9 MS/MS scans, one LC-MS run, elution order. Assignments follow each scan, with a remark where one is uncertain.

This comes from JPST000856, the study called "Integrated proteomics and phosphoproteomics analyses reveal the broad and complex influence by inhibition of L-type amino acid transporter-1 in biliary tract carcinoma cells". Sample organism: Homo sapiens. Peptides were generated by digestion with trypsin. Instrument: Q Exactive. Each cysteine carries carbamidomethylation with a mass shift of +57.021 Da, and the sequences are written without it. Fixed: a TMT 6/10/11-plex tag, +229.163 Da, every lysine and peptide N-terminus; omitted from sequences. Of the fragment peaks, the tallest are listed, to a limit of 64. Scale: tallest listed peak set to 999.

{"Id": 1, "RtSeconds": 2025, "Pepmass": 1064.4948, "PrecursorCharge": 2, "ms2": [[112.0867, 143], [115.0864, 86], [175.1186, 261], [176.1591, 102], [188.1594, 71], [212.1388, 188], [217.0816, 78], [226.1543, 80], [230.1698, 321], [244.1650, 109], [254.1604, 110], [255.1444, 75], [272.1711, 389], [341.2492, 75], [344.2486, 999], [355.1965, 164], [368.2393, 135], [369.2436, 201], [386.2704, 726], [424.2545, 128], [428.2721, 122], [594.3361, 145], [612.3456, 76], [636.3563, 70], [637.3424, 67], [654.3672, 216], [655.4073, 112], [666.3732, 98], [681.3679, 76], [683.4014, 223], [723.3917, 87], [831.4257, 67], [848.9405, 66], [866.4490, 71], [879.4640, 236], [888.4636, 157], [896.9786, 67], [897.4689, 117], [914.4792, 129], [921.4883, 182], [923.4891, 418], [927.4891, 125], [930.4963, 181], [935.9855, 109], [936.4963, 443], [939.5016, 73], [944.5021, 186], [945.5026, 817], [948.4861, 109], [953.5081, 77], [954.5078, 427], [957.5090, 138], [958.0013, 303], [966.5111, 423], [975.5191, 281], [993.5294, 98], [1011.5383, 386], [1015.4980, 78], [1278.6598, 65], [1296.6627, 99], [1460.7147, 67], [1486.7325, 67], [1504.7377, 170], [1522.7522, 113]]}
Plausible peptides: {"RPAEATSS[Phospho]PTS[Phospho]PERPR": "75%", "RPAEATS[Phospho]SPTS[Phospho]PERPR": "5%", "RPAEAT[Phospho]SSPTS[Phospho]PERPR": "5%", "RPAEATSS[Phospho]PT[Phospho]SPERPR": "5%"}
Positional isomers that this scan does not fully resolve.
From protein: Multiple myeloma tumor-associated protein 2 (MMTAG2, Q9BU76)
Ion assignments (top candidate): 112.0867 Imm-R-NH3; 175.1186 y1; 230.1698 tag ion; 254.1604 y2-H2O; 255.1444 y2-NH3; 272.1711 y2; 386.2704 b1; 428.2721 y3; 636.3563 y5-H2O; 637.3424 y5-NH3; 654.3672 y5; 655.4073 a4; 666.3732 b4-NH3; 683.4014 b4; 723.3917 y6-H3PO4; 921.4883 y8-H3PO4; 1011.5383 b8-H3PO4; 1015.4980 prec-H3PO4++

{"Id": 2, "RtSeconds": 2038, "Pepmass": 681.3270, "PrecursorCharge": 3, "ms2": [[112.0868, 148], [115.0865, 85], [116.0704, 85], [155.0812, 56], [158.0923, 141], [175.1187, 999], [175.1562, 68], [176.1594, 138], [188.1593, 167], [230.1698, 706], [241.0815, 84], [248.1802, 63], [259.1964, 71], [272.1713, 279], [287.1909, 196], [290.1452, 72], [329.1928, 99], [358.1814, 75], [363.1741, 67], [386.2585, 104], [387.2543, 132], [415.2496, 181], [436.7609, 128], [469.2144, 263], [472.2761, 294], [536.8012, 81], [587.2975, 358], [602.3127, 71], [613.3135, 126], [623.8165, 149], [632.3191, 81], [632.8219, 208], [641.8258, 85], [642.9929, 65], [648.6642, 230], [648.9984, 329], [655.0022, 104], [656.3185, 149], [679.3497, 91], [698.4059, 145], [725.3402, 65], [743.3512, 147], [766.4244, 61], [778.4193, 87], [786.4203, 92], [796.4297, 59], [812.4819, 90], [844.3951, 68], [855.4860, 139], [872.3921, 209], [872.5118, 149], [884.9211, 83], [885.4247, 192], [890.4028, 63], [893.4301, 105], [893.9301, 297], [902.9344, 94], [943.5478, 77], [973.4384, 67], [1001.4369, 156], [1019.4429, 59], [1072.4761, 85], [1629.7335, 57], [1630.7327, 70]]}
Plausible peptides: {"GQGDSS[Phospho]EEAPKQDR": "55%", "GQGDS[Phospho]SEEAPKQDR": "45%"}
Positional isomers that this scan does not fully resolve.
From protein: Sushi domain-containing protein 5 (SUSD5, O60279)
Ion assignments (top candidate): 112.0868 Imm-R-NH3; 158.0923 y1-NH3; 175.1187 y1; 230.1698 tag ion; 259.1964 a1; 287.1909 b1; 290.1452 y2; 387.2543 a2; 415.2496 b2; 436.7609 y5++; 472.2761 b3; 536.8012 y7++; 587.2975 b4; 648.6642 prec-H3PO4+++; 648.9984 prec-H3PO4+++ M+1; 656.3185 b5-H2O; 679.3497 y10-H3PO4++; 698.4059 int PKQD; 743.3512 b6-H3PO4; 855.4860 y5-NH3; 872.3921 b7-H3PO4; 872.5118 y5; 943.5478 y6; 1001.4369 b8-H3PO4; 1072.4761 b9-H3PO4

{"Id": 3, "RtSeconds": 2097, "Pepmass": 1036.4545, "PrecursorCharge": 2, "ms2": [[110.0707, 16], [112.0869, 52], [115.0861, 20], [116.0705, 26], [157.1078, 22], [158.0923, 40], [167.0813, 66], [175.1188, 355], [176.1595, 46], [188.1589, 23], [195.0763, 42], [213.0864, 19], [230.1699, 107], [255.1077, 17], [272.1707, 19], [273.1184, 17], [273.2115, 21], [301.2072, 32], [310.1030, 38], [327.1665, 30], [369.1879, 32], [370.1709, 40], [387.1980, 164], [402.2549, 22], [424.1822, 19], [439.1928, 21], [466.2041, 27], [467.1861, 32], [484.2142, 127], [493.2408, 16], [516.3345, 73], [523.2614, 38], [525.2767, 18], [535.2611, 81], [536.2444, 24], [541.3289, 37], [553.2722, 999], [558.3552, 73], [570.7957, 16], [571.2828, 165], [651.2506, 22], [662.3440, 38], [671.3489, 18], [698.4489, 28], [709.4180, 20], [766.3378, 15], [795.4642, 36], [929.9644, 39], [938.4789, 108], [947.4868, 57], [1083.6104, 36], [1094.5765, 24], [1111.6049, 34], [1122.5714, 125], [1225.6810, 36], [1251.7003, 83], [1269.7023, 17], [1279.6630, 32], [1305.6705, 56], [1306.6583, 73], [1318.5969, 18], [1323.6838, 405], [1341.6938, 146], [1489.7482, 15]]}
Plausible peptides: {"ATRPAS[Phospho]TSQPDPS[Phospho]PDR": "55%", "ATRPASTS[Phospho]QPDPS[Phospho]PDR": "25%", "ATRPAST[Phospho]SQPDPS[Phospho]PDR": "20%"}
Positional isomers that this scan does not fully resolve.
From protein: B-cell lymphoma 3 protein (BCL3, P20749)
Ion assignments (top candidate): 112.0869 Imm-R-NH3; 157.1078 y1-H2O; 158.0923 y1-NH3; 175.1188 y1; 213.0864 int PD; 230.1699 tag ion; 273.1184 y2-NH3; 273.2115 a1; 301.2072 b1; 369.1879 y3-H2O; 370.1709 y3-NH3; 387.1980 y3; 402.2549 b2; 541.3289 b3-NH3; 553.2722 y5-H3PO4; 558.3552 b3; 651.2506 y5; 662.3440 b11-H3PO4++; 709.4180 b5-NH3; 795.4642 b6-H3PO4; 1111.6049 b9-H3PO4; 1323.6838 b11-H3PO4

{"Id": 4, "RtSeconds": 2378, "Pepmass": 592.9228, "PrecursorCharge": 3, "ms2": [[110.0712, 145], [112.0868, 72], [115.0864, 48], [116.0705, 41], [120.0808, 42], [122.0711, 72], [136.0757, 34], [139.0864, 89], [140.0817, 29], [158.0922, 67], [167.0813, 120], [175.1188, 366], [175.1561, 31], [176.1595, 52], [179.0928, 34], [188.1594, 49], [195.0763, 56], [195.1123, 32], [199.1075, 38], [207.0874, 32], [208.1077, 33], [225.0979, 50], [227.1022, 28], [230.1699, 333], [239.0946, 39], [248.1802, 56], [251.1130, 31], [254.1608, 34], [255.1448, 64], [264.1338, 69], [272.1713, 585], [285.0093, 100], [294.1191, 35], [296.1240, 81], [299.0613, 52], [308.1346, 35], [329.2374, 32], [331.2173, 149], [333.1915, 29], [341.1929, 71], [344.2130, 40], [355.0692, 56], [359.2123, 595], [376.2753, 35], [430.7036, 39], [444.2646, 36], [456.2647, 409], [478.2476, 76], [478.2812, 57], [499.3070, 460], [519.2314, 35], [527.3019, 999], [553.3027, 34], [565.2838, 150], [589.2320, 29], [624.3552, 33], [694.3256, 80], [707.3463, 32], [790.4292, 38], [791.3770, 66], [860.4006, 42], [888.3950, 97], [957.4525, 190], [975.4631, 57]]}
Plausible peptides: {"EPAPPS[Phospho]PESHS[Phospho]PR": "98%"}
Modified residues: phosphorylation on S6 and phosphorylation on S11
Molecular formula: C67[13C]4H112N19[15N]O29P2
Precursor mass error: -1.0 ppm
From protein: Acyl-CoA-binding domain-containing protein 4 (ACBD4, Q8NC06)
Ion assignments: 110.0712 Imm-H; 112.0868 Imm-R-NH3; 158.0922 y1-NH3; 175.1188 y1; 195.1123 int PP; 199.1075 int PE-CO; 207.0874 int SH-H2O; 225.0979 int SH; 227.1022 int PE; 230.1699 tag ion; 254.1608 y2-H2O; 255.1448 y2-NH3; 272.1713 y2; 331.2173 a1; 341.1929 y3-H3PO4; 359.2123 b1; 456.2647 b2; 478.2476 y4-H3PO4; 499.3070 a3; 527.3019 b3; 565.2838 y5-H3PO4; 624.3552 b4; 694.3256 y6-H3PO4; 790.4292 b6-H3PO4; 791.3770 y7-H3PO4

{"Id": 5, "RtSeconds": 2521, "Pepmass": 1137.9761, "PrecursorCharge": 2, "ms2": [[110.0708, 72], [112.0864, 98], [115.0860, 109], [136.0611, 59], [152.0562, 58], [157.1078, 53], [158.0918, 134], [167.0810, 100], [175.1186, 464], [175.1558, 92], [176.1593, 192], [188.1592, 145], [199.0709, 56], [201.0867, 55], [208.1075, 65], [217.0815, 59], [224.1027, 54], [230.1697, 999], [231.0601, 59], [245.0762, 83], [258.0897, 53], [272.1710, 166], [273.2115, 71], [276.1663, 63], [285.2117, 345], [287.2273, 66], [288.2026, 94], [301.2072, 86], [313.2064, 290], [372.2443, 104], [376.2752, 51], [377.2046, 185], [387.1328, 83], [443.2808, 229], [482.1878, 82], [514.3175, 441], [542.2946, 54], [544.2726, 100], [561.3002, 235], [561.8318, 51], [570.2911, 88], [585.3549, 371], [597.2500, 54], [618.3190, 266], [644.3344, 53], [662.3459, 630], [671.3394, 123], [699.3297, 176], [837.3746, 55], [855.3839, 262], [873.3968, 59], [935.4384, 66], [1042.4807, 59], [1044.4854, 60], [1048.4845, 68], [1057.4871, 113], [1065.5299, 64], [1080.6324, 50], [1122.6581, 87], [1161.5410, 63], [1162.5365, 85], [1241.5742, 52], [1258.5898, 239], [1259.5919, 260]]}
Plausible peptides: {"M[Oxidation]PCESS[Phospho]PPESADTPTSTR": "65%", "M[Oxidation]PCES[Phospho]SPPESADTPTSTR": "20%"}
Positional isomers that this scan does not fully resolve.
From protein: Proliferation marker protein Ki-67 (MKI67, P46013)
Ion assignments (top candidate): 112.0864 Imm-R-NH3; 157.1078 y1-H2O; 158.0918 y1-NH3; 175.1186 y1; 230.1697 tag ion; 276.1663 y2; 377.2046 b1; 387.1328 int PCE; 544.2726 y5-NH3; 561.3002 y5; 570.2911 b3-CH4SO; 597.2500 int PPESAD; 644.3344 y6-H2O; 662.3459 y6; 699.3297 b4-CH4SO; 935.4384 y9; 1161.5410 y11; 1162.5365 y11 M+1; 1241.5742 y12-NH3; 1258.5898 y12; 1259.5919 y12 M+1

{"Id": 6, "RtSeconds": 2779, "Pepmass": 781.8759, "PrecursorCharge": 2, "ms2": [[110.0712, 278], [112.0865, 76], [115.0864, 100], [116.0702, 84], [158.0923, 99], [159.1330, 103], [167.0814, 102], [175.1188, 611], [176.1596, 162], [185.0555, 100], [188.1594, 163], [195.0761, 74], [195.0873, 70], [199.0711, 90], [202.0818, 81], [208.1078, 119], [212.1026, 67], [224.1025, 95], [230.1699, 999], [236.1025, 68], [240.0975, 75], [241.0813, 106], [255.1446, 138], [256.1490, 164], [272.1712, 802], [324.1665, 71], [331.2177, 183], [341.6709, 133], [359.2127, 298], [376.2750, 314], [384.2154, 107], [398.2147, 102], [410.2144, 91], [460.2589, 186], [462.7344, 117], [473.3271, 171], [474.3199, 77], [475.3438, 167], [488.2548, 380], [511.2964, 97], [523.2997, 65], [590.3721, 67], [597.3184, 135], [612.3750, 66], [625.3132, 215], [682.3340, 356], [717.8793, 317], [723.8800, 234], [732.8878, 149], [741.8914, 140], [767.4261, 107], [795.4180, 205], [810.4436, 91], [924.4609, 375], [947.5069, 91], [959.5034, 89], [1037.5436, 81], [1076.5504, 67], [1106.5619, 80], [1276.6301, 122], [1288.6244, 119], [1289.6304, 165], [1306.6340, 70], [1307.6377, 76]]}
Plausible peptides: {"EEHGIELSS[Phospho]PR": "90%", "EEHGIELS[Phospho]SPR": "5%"}
Positional isomers that this scan does not fully resolve.
Modified residues: phosphorylation on S9
Molecular formula: C60[13C]4H105N17[15N]O25P
Precursor mass error: +2.0 ppm
From protein: Chromodomain-helicase-DNA-binding protein 2 (CHD2, O14647)
Ion assignments (top candidate): 110.0712 Imm-H; 112.0865 Imm-R-NH3; 158.0923 y1-NH3; 175.1188 y1; 195.0873 int HG; 230.1699 tag ion; 255.1446 y2-NH3; 272.1712 y2; 331.2177 a1; 359.2127 b1; 398.2147 b5++; 460.2589 a2; 462.7344 b6++; 488.2548 b2; 597.3184 a3; 625.3132 b3; 682.3340 b4; 732.8878 prec-H3PO4++; 767.4261 a5; 795.4180 b5; 924.4609 b6; 1037.5436 b7; 1106.5619 b8-H2O

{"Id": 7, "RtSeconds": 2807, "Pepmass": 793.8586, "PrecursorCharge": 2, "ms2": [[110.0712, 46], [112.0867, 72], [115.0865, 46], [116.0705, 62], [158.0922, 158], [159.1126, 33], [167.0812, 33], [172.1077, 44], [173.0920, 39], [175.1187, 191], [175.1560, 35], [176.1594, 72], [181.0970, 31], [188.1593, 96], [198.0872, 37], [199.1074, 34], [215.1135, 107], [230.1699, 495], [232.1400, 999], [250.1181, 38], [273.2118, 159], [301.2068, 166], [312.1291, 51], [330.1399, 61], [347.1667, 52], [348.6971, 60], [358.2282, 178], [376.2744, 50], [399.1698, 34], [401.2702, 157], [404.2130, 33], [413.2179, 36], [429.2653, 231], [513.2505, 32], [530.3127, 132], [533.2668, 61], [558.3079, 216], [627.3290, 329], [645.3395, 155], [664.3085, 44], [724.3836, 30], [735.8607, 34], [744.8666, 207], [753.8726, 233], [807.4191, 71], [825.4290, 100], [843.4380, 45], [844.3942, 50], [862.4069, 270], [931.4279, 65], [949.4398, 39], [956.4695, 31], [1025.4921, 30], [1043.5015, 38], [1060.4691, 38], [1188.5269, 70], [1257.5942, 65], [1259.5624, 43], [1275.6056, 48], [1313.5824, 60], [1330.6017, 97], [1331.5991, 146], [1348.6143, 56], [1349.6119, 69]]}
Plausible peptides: {"AGAES[Phospho]PTMSVDGR": "90%", "AGAESPT[Phospho]MSVDGR": "10%"}
Positional isomers that this scan does not fully resolve.
Modified residues: phosphorylation on S5
Molecular formula: C58[13C]4H105N17[15N]O26PS
Precursor mass error: +1.0 ppm
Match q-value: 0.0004
From protein: Zinc finger protein 217 (ZNF217, O75362)
Ion assignments (top candidate): 112.0867 Imm-R-NH3; 158.0922 y1-NH3; 175.1187 y1; 181.0970 int PT-H2O; 199.1074 int PT; 215.1135 y2-NH3; 230.1699 tag ion; 232.1400 y2; 273.2118 a1; 301.2068 b1; 330.1399 y3-NH3; 347.1667 y3; 358.2282 b2; 401.2702 a3; 429.2653 b3; 530.3127 a4; 533.2668 y5; 558.3079 b4; 627.3290 b5-H3PO4; 664.3085 y6; 724.3836 b6-H3PO4; 744.8666 prec-H3PO4++; 825.4290 b7-H3PO4; 844.3942 y8-H2O; 862.4069 y8; 931.4279 y9-H3PO4; 956.4695 b8-H3PO4; 1043.5015 b9-H3PO4; 1060.4691 y10-H3PO4; 1188.5269 y12-H3PO4; 1257.5942 b11-H3PO4

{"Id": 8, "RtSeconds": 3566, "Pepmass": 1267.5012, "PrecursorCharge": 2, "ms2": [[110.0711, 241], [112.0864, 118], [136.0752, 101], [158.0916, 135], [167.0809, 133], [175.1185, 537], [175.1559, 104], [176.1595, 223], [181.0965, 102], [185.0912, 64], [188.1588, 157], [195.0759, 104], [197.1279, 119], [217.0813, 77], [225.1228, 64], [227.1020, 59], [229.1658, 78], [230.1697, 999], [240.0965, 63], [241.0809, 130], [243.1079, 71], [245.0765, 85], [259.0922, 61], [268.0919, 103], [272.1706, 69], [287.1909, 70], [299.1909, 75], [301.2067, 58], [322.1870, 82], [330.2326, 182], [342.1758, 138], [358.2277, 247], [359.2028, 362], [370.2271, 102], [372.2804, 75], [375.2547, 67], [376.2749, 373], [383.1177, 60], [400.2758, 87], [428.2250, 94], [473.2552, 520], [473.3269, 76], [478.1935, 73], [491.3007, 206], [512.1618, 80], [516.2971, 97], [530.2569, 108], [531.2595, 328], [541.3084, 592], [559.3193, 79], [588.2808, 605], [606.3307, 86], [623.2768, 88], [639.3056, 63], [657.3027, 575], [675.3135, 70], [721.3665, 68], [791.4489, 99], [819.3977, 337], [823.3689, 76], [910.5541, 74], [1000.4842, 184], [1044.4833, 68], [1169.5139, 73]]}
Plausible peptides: {"QDDSPS[Phospho]GASYGQDYDLS[Phospho]PSR": "40%", "QDDS[Phospho]PSGASYGQDYDLS[Phospho]PSR": "20%", "QDDSPSGASY[Phospho]GQDYDLS[Phospho]PSR": "15%", "QDDSPSGAS[Phospho]YGQDYDLS[Phospho]PSR": "15%"}
Positional isomers that this scan does not fully resolve.
From protein: Cyclin-dependent kinase 12 (CDK12, Q9NYV4)
Ion assignments (top candidate): 112.0864 Imm-R-NH3; 136.0752 Imm-Y; 158.0916 y1-NH3; 167.0809 int SP-H2O; 175.1185 y1; 185.0912 int SP; 230.1697 tag ion; 330.2326 a1; 342.1758 y3-NH3; 358.2277 b1; 359.2028 y3; 428.2250 y4-H3PO4; 473.2552 b2; 541.3084 y5-H3PO4; 588.2808 b3; 657.3027 b4-H2O; 675.3135 b4; 819.3977 y7-H3PO4

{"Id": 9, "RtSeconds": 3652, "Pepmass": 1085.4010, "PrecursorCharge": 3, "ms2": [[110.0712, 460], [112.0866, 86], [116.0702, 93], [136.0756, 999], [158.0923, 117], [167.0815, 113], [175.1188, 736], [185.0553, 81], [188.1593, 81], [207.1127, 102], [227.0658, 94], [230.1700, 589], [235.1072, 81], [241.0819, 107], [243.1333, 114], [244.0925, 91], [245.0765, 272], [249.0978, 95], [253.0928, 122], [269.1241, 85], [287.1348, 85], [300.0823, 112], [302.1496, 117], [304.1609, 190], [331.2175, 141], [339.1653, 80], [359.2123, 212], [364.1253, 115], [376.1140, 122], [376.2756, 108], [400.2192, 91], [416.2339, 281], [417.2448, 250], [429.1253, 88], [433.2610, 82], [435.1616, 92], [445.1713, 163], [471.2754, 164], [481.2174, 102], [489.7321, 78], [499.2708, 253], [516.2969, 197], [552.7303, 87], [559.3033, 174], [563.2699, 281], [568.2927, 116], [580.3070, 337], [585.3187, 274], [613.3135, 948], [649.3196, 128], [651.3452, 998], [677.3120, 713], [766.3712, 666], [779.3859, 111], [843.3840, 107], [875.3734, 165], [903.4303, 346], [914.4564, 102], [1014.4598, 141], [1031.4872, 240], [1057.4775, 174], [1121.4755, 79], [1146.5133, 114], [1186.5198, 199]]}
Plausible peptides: {"EGM[Oxidation]NPS[Phospho]YDEY[Phospho]ADSDEDQHDAYLER": "50%", "EGM[Oxidation]NPS[Phospho]YDEYADS[Phospho]DEDQHDAYLER": "40%"}
Positional isomers that this scan does not fully resolve.
From protein: FACT complex subunit SSRP1 (SSRP1, Q08945)
Ion assignments (top candidate): 110.0712 Imm-H; 112.0866 Imm-R-NH3; 136.0756 Imm-Y; 158.0923 y1-NH3; 175.1188 y1; 207.1127 int AY-CO; 227.0658 int DE-H2O; 230.1700 tag ion; 235.1072 int AY; 243.1333 int LE; 244.0925 int DQ; 245.0765 int DE; 253.0928 int HD; 287.1348 y2-NH3; 304.1609 y2; 331.2175 a1; 359.2123 b1; 400.2192 y3-NH3; 416.2339 b2; 417.2448 y3; 499.2708 b3-CH4SO; 563.2699 b3; 580.3070 y4; 613.3135 b4-CH4SO; 649.3196 a4; 651.3452 y5; 677.3120 b4; 766.3712 y6; 843.3840 b6-H3PO4; 903.4303 y7; 1014.4598 y8-NH3; 1031.4872 y8; 1121.4755 b8-H3PO4; 1146.5133 y9